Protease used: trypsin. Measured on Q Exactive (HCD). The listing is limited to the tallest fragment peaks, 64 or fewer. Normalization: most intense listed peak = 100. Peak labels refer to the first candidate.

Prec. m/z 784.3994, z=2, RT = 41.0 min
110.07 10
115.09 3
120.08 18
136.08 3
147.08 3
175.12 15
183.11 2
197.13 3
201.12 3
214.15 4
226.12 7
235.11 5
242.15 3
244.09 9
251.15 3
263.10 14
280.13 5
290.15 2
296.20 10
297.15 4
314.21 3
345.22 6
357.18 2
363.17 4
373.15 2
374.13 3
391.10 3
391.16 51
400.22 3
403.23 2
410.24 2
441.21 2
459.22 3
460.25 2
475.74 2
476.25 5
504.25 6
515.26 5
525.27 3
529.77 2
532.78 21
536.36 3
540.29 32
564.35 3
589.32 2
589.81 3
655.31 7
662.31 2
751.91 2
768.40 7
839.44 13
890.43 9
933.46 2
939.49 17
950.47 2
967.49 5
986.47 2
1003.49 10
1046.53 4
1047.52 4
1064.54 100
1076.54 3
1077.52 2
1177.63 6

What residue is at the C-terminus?
Arginine (R)

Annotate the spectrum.
110.07,immonium H
120.08,immonium F
175.12,y1
214.15,QL-CO internal
226.12,PQ internal
235.11,a2
242.15,QL internal
244.09,DQ internal
251.15,HL internal
263.10,b2
290.15,y2
297.15,PQA internal
357.18,DQL internal
363.17,a3
373.15,b3-H2O
374.13,b3-NH3
391.16,b3
403.23,y3
410.24,LPQA internal
475.74,y8-NH3++
476.25,a4
504.25,b4
525.27,PQALD internal
532.78,y9++
540.29,y4
589.32,y10++
589.81,y10++ isotope
655.31,y5
768.40,y6
839.44,y7
950.47,y8-NH3
967.49,y8
1046.53,y9-H2O
1047.52,y9-NH3
1064.54,y9
1177.63,y10

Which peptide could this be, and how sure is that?
1. FDQLPQALDHLDR, probability 99%

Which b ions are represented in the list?
b2, b3 and b4.